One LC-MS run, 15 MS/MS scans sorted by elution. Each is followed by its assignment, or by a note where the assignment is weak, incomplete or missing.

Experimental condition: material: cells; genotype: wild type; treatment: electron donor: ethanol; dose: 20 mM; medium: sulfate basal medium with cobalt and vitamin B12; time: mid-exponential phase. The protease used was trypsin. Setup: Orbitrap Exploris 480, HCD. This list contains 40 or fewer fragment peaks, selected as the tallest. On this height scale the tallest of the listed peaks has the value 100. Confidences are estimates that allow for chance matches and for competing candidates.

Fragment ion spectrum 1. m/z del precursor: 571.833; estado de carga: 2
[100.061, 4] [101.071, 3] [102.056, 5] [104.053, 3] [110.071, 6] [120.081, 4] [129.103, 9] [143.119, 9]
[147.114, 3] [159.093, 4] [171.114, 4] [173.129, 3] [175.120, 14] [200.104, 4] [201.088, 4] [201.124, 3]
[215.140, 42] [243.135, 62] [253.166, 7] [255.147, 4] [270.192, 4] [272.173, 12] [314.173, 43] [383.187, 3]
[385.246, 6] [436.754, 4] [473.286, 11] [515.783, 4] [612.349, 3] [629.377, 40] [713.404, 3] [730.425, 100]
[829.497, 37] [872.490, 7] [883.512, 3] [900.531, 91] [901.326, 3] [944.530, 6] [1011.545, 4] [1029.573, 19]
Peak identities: 175.120 (y1 +R); 473.286 (y4 +NAL); 629.377 (y6 +GV); 730.425 (y7 +T); 829.497 (y8 +V); 900.531 (y9 +A); 1029.573 (y10 +E); 243.135 (b2 +IE); 314.173 (b3 +A); 270.192 (y2-H2O); 612.349 (y6-NH3); 713.404 (y7-NH3); 883.512 (y9-NH3); 215.140 (a2); 143.119 (internal AV-CO); 171.114 (internal AV); 173.129 (internal VT-CO); 201.088 (internal EA); 201.124 (internal VT); 102.056 (immonium E)
Candidate: IEAVTGVNALR
Probability correct: 99%
Alternatives: none
Elemental formula: C49H87N15O16
Theoretical neutral mass: 1141.6455 Da
Share of listed intensity explained: 84%

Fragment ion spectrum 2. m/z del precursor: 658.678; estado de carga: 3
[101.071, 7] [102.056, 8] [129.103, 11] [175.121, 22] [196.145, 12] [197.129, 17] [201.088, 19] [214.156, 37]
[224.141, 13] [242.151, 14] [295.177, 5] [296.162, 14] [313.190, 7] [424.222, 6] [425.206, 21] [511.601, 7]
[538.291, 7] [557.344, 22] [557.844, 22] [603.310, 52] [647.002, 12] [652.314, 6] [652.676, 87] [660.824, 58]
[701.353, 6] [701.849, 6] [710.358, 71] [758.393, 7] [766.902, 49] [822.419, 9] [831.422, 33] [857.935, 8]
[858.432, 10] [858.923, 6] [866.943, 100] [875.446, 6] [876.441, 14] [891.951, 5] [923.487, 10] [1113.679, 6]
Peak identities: 175.121 (y1 +R); 603.310 (y11(2+)); 660.824 (y12(2+) +D); 710.358 (y13(2+) +V); 766.902 (y14(2+) +L); 831.422 (y15(2+) +E); 866.943 (y16(2+) +A); 923.487 (y17(2+) +L); 242.151 (b2 +QL); 313.190 (b3 +A); 652.314 (y12-NH3(2+)); 701.353 (y13-H2O(2+)); 701.849 (y13-NH3(2+)); 758.393 (y14-NH3(2+)); 822.419 (y15-H2O(2+)); 857.935 (y16-H2O(2+)); 858.432 (y16-NH3(2+)); 224.141 (b2-H2O); 295.177 (b3-H2O); 296.162 (b3-NH3); 424.222 (b4-H2O); 425.206 (b4-NH3); 538.291 (b5-NH3); 891.951 (b17-NH3(2+)); 101.071 (a1); 214.156 (a2); 652.676 (precursor-H2O(3+)); 201.088 (internal AE); 102.056 (immonium E)
Candidate: QLAELVDSGKAMEGVRDR
Probability correct: 90%
Alternatives: none
Elemental formula: C81H140N26O29S
Theoretical neutral mass: 1973.0000 Da
Share of listed intensity explained: 84%

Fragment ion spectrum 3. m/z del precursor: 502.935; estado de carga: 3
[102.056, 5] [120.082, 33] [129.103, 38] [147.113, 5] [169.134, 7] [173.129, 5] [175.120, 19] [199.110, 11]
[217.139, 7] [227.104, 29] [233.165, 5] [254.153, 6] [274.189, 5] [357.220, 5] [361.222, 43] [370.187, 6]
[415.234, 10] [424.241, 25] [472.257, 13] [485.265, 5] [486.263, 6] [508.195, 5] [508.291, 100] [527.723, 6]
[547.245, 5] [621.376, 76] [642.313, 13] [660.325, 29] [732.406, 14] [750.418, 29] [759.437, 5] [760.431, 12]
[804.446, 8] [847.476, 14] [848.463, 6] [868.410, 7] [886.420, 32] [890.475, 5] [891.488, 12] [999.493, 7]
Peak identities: 175.120 (y1 +R); 274.189 (y2 +V); 361.222 (y3 +S); 508.291 (y4 +F); 621.376 (y5 +L); 750.418 (y6 +E); 847.476 (y7 +P); 424.241 (y7(2+)); 357.220 (b3 +LKD); 486.263 (b4 +E); 660.325 (b6 +SS); 886.420 (b8 +PE); 732.406 (y6-H2O); 415.234 (y7-H2O(2+)); 642.313 (b6-H2O); 370.187 (b7-H2O(2+)); 868.410 (b8-H2O); 199.110 (internal PE-CO); 227.104 (internal PE); 102.056 (immonium E); 120.082 (immonium F)
Candidate: LKDESSPELFSVR
Probability correct: 98%
Alternatives: none
Elemental formula: C66H107N17O23
Theoretical neutral mass: 1505.7726 Da
Share of listed intensity explained: 76%

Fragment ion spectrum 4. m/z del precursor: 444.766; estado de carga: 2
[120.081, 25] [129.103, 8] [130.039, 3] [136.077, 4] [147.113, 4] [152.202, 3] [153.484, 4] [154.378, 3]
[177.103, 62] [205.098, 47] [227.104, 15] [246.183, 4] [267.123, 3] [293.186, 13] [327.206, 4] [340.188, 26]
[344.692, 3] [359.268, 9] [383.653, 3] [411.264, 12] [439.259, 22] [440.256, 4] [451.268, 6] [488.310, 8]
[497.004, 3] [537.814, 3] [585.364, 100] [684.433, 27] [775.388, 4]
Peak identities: 147.113 (y1 +K); 246.183 (y2 +V); 359.268 (y3 +L); 488.310 (y4 +E); 585.364 (y5 +P); 293.186 (y5(2+)); 684.433 (y6 +V); 205.098 (b2 +GF); 129.103 (y1-H2O); 177.103 (a2); 227.104 (internal PE); 340.188 (internal PEL); 439.259 (internal VPEL); 120.081 (immonium F)
Candidate: GFVPELVK
Probability correct: 99%
Alternatives: none
Elemental formula: C43H69N9O11
Theoretical neutral mass: 887.5117 Da
Share of listed intensity explained: 86%

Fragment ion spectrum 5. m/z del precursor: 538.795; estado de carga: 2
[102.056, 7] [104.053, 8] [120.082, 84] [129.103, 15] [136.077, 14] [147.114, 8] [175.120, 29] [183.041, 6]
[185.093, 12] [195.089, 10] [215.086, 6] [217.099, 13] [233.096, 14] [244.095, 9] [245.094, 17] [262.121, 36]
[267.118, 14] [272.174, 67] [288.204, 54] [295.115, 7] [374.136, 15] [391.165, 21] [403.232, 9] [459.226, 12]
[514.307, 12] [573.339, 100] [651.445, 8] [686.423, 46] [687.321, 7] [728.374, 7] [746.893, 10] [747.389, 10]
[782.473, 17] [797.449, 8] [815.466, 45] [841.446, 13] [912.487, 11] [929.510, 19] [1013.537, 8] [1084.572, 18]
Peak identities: 175.120 (y1 +R); 288.204 (y2 +L); 403.232 (y3 +D); 573.339 (y5 +GL); 686.423 (y6 +I); 815.466 (y7 +E); 929.510 (y8 +N); 262.121 (b2 +FN); 391.165 (b3 +E); 797.449 (y7-H2O); 912.487 (y8-NH3); 245.094 (b2-NH3); 374.136 (b3-NH3); 244.095 (internal NE); 102.056 (immonium E); 120.082 (immonium F)
Candidate: FNEIGLDLR
Probability correct: 99%
Alternatives: none
Elemental formula: C48H77N13O15
Theoretical neutral mass: 1075.5662 Da
Share of listed intensity explained: 62%

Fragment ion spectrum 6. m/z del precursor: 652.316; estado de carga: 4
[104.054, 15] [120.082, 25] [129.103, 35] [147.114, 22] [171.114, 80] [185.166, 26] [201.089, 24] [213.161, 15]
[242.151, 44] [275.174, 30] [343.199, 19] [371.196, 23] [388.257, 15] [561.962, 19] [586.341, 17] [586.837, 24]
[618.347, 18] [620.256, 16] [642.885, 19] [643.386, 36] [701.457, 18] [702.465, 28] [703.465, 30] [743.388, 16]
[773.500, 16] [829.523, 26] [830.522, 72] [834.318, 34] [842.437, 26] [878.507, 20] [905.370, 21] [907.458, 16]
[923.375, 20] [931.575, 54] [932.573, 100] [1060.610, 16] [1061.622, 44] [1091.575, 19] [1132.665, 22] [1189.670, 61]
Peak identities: 147.114 (y1 +K); 618.347 (y5); 878.507 (y7 +FL); 743.388 (y13(2+)); 842.437 (y15(2+) +PT); 561.962 (y15(3+)); 620.256 (b5); 923.375 (b8 +MTA); 129.103 (y1-H2O); 834.318 (b7-H2O); 905.370 (b8-H2O); 343.199 (internal VKD); 104.054 (immonium M); 120.082 (immonium F)
Candidate: DFHGYMTAPTGTTYNAFLVKDEK
Probability correct: 90%
Alternatives: none
Elemental formula: C118H172N28O37S
Theoretical neutral mass: 2605.2159 Da
Share of listed intensity explained: 26%
Apparently also in the isolation window: IGAETGASILLGAK (2+), giving 171.114 (b2); 242.151 (b3); 275.174 (y3); 371.196 (b4); 388.257 (y4); 701.457 (y7); 829.523 (y9)

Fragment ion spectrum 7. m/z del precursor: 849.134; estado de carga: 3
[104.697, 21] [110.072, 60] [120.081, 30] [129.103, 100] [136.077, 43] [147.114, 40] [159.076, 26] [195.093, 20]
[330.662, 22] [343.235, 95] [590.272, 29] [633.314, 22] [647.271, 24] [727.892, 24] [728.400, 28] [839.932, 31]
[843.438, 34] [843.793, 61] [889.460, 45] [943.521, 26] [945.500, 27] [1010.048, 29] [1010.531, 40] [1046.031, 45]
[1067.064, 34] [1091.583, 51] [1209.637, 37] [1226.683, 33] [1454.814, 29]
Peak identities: 147.114 (y1 +K); 343.235 (y3 +PV); 1226.683 (y11); 1454.814 (y13 +PM); 727.892 (y13(2+)); 1010.048 (y18(2+)); 1091.583 (b10); 945.500 (b17(2+)); 129.103 (y1-H2O); 843.438 (precursor-NH3(3+)); 110.072 (immonium H)
Candidate: KGEVLLEANHPMTQEVLEALPVK
Probability correct: 90%
Alternatives: none
Elemental formula: C113H189N29O35S
Theoretical neutral mass: 2544.3622 Da
Share of listed intensity explained: 47%

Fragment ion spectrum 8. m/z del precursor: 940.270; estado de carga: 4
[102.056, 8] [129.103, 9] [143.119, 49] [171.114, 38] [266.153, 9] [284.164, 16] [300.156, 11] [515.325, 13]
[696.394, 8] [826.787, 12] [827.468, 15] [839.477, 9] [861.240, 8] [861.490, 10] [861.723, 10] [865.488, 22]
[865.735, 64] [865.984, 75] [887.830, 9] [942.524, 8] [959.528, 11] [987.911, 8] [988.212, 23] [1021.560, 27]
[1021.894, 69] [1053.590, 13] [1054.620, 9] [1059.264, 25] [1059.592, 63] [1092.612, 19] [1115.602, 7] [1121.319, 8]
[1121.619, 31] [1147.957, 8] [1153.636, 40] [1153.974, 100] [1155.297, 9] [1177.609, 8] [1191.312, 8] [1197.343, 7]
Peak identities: 515.325 (y5); 827.468 (y9); 887.830 (y26(3+)); 1021.560 (y30(3+)); 1059.264 (y31(3+) +L); 1153.636 (y34(3+) +PSV); 865.488 (y34(4+)); 171.114 (b2 +GL); 300.156 (b3 +E); 696.394 (b7); 129.103 (y1-H2O); 143.119 (a2); 266.153 (internal PSV-H2O); 284.164 (internal PSV); 102.056 (immonium E); 865.735 (y34(4+) isotope); 865.984 (y34(4+) 2nd isotope); 1021.894 (y30(3+) isotope); 1059.592 (y31(3+) isotope); 1153.974 (y34(3+) isotope)
Candidate: GLEPSVLTSNVALPERDVVLSVVAENKNGPSAPATVK
Probability correct: 60%
Alternatives: none

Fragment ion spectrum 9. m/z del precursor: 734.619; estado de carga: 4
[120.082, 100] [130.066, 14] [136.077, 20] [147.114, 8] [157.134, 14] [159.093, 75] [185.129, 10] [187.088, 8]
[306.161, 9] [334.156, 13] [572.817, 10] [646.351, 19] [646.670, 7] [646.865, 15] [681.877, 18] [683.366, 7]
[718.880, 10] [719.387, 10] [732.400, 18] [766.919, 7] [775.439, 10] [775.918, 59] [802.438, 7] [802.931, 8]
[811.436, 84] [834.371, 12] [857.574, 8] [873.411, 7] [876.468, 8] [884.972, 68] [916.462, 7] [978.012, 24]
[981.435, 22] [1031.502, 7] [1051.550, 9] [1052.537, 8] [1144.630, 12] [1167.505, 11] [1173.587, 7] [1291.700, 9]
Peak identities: 147.114 (y1 +K); 857.574 (y7); 1144.630 (y10 +GDD); 572.817 (y10(2+)); 1291.700 (y11 +F); 646.351 (y11(2+)); 681.877 (y12(2+) +A); 732.400 (y13(2+) +T); 775.918 (y14(2+) +S); 811.436 (y15(2+) +A); 884.972 (y16(2+) +F); 978.012 (y17(2+) +W); 1051.550 (y18(2+) +F); 185.129 (b2 +LA); 834.371 (b8); 981.435 (b9 +F); 1167.505 (b10 +W); 766.919 (y14-H2O(2+)); 802.438 (y15-H2O(2+)); 802.931 (y15-NH3(2+)); 876.468 (y16-NH3(2+)); 157.134 (a2); 306.161 (internal FW-CO); 334.156 (internal FW); 120.082 (immonium F); 136.077 (immonium Y); 159.093 (immonium W)
Candidate: LAYDQDGAFWFASTAFGDDKDRVLVK
Probability correct: 90%
Alternatives: none
Elemental formula: C135H195N33O41
Theoretical neutral mass: 2934.4188 Da
Share of listed intensity explained: 85%

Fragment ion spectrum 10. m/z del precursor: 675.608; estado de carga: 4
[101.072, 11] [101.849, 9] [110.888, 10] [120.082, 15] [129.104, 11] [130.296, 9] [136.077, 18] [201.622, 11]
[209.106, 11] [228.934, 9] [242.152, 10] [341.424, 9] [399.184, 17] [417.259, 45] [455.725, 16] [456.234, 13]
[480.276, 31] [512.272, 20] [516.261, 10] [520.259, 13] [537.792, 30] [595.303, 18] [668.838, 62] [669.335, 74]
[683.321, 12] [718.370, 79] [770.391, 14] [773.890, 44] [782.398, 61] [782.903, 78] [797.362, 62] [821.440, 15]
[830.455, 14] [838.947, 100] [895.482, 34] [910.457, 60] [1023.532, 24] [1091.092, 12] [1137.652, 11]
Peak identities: 417.259 (y4); 480.276 (y9(2+)); 537.792 (y10(2+) +D); 595.303 (y11(2+) +D); 668.838 (y12(2+) +F); 718.370 (y13(2+) +V); 782.398 (y14(2+) +Q); 838.947 (y15(2+) +L); 895.482 (y16(2+) +L); 209.106 (b2 +AH); 520.259 (b5 +PDV); 683.321 (b6 +Y); 797.362 (b7 +N); 399.184 (b7(2+)); 910.457 (b8 +I); 455.725 (b8(2+)); 1023.532 (b9 +L); 512.272 (b9(2+)); 773.890 (y14-NH3(2+)); 242.152 (internal LQ); 101.072 (immonium Q); 120.082 (immonium F); 136.077 (immonium Y); 669.335 (y12(2+) isotope); 782.903 (y14(2+) isotope)
Candidate: AHPDVYNILLQVFDDGRLTDGKGR
Probability correct: 99%
Alternatives: none
Elemental formula: C119H187N35O37
Theoretical neutral mass: 2698.3827 Da
Share of listed intensity explained: 86%

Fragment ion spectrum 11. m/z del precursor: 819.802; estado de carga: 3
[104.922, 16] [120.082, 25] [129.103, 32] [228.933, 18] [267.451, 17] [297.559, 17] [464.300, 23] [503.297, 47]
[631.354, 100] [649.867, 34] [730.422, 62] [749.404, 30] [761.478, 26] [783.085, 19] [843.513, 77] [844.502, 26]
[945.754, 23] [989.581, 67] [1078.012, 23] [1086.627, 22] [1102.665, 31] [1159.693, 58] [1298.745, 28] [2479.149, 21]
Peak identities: 503.297 (y5); 631.354 (y6 +Q); 730.422 (y7 +V); 843.513 (y8 +L); 1086.627 (y11 +SGV); 649.867 (y13(2+) +PD); 464.300 (b4); 761.478 (b7 +PSL); 989.581 (b9 +LD); 1102.665 (b10 +L); 1159.693 (b11 +G); 749.404 (b15-H2O(2+))
Candidate: RPPLPSLLDLGPDSGVLVQGLTGR
Probability correct: 90%
Alternatives: none
Elemental formula: C109H185N31O33
Theoretical neutral mass: 2456.3751 Da
Share of listed intensity explained: 68%

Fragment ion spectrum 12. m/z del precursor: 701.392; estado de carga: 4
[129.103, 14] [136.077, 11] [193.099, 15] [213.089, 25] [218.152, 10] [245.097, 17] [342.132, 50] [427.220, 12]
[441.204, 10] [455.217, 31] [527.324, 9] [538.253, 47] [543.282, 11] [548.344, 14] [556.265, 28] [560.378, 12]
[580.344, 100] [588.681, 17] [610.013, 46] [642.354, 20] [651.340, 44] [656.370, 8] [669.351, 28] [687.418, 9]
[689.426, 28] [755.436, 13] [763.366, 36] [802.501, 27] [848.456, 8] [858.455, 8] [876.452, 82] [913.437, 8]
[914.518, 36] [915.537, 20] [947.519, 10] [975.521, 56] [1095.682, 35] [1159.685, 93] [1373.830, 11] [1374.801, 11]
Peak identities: 218.152 (y2 +AK); 560.378 (y5 +TLK); 689.426 (y6 +E); 802.501 (y7 +L); 1159.685 (y10 +PM[Oxidation]I); 580.344 (y10(2+)); 1373.830 (y12 +TI); 687.418 (y12(2+)); 914.518 (y16(2+)); 610.013 (y16(3+)); 763.366 (b7); 876.452 (b8 +L); 975.521 (b9 +V); 129.103 (y1-H2O); 1095.682 (y10-CH4SO); 548.344 (y10-CH4SO(2+)); 193.099 (a2); 848.456 (a8); 213.089 (internal PD); 245.097 (internal PM[Oxidation]); 342.132 (internal PDE); 441.204 (internal VPDE); 455.217 (internal PDEI); 556.265 (internal PDEIT); 669.351 (internal PDEITI); 136.077 (immonium Y)
Candidate: GYIDKGELVPDEITIPM[Oxidation]ILETLKAK
Probability correct: 90%
Alternatives: none
Elemental formula: C127H212N28O40S
Theoretical neutral mass: 2801.5136 Da
Share of listed intensity explained: 78%

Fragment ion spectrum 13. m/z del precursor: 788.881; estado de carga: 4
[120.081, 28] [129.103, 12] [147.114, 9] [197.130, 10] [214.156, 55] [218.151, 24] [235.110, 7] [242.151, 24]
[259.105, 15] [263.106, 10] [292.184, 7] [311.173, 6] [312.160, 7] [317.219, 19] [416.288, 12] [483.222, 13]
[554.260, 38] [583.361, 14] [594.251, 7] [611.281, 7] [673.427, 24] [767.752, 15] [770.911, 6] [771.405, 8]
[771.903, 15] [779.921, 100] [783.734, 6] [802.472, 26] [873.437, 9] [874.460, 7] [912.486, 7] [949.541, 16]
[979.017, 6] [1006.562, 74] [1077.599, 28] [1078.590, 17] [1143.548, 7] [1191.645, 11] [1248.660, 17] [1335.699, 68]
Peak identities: 147.114 (y1 +K); 1191.645 (y10); 873.437 (y23(3+)); 263.106 (b2 +FD); 129.103 (y1-H2O); 235.110 (a2); 120.081 (immonium F)
Candidate: FDSGQAEYDAIVKAMGDYLDSKQNM[Oxidation]LVK
Probability correct: 55%
Alternatives: none
Apparently also in the isolation window: QISGNAGFEGSIVVAK (2+), giving 218.151 (y2); 242.151 (b2); 317.219 (y3); 416.288 (y4); 673.427 (y7); 802.472 (y8); 949.541 (y9); 1006.562 (y10); 1077.599 (y11); 1248.660 (y13); 1335.699 (y14)

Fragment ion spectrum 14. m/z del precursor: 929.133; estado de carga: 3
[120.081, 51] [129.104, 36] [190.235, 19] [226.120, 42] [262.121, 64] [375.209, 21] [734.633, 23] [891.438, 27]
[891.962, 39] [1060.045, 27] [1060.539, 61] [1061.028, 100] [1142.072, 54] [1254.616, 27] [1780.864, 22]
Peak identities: 1780.864 (y16); 1060.045 (y19(2+) +PQL); 262.121 (b2 +FN); 375.209 (b3 +L); 129.104 (y1-H2O); 120.081 (immonium F); 1060.539 (y19(2+) isotope)
Candidate: FNLEYPQLPDALMKEADIAMYNAK
Probability correct: 60%
Alternatives: none

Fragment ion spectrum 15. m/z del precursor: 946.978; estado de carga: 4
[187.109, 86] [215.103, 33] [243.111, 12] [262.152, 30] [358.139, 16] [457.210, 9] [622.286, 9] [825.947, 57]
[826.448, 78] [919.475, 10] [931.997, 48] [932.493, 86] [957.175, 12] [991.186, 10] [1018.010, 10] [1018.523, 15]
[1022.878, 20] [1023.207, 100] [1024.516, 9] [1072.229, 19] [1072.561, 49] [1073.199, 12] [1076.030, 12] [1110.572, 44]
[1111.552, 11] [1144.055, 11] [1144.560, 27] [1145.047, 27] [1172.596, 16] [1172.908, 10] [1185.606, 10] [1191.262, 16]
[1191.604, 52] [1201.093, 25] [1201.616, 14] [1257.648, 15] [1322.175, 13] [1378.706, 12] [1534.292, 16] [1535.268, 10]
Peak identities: 262.152 (y2 +SR); 622.286 (y6); 825.947 (y15(2+)); 1018.010 (y19(2+)); 1144.055 (y21(2+) +HD); 215.103 (b2 +DV); 457.210 (b5 +GGQ); 1191.604 (y22-H2O(2+)); 187.109 (a2); 243.111 (internal GGQ); 358.139 (internal GGQD); 826.448 (y15(2+) isotope); 1144.560 (y21(2+) isotope)
Candidate: DVGGQDFPTLLELLHDGDPDIRIFASDILGSTDSR
Probability correct: 90%
Alternatives: none
Elemental formula: C165H258N44O58
Theoretical neutral mass: 3783.8592 Da
Share of listed intensity explained: 40%